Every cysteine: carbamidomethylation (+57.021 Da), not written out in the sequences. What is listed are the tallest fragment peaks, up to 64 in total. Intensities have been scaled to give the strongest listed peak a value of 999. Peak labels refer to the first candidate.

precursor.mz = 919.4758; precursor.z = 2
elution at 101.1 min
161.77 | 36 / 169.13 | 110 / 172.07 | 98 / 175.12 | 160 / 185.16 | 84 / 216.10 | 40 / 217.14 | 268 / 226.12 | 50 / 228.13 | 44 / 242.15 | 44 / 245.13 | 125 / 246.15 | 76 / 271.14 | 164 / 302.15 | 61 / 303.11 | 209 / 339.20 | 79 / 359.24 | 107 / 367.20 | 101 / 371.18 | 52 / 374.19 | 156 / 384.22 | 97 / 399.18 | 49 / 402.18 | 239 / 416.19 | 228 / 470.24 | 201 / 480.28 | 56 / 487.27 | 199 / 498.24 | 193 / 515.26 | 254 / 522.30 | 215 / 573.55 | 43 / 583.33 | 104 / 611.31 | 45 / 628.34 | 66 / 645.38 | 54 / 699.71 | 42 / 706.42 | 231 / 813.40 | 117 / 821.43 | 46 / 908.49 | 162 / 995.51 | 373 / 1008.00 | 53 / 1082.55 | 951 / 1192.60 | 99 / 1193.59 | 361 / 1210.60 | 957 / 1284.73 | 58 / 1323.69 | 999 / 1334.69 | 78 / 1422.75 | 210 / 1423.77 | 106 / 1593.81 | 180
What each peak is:
172.07 internal-GN
175.12 y1
217.14 a2
242.15 internal-LQ
245.13 b2
246.15 y2
271.14 internal-GNV
302.15 b3
303.11 internal-MGN
359.24 y3
384.22 internal-GNVL
402.18 internal-MGNV
416.19 b4
487.27 a5
498.24 b5-17
515.26 b5
522.30 y4
628.34 b6
706.42 y6
908.49 y8
995.51 y9
1082.55 y10
1192.60 y11-18
1193.59 y11-17
1210.60 y11
1323.69 y12
1422.75 y13
1593.81 y15
Peptide matches:
1. IMGNVLQSSSDAIYLAR (prob. 0.99)
PTMs: none; Bond coverage: 13 of 16; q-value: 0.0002; Source protein: 3-ketoacyl-CoA thiolase, mitochondrial (ACAA2, P42765); Position in protein: 55-71; Neutral mass: 1836.937 Da; Order not fixed by the main ion series: I1-M2, S10-D11, A12-I13

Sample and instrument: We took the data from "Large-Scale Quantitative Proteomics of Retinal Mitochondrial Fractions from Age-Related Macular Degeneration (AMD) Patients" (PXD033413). This sample is of Homo sapiens origin. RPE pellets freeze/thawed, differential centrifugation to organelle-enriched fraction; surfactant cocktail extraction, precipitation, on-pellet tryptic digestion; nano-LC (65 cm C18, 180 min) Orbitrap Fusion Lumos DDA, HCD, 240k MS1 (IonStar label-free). The sample: material: retinal pigment epithelium, organelle-enriched fraction; clinical group: early AMD (Minnesota Grading System stage 2). Enzyme: trypsin. The measurements were made on Orbitrap Fusion Lumos.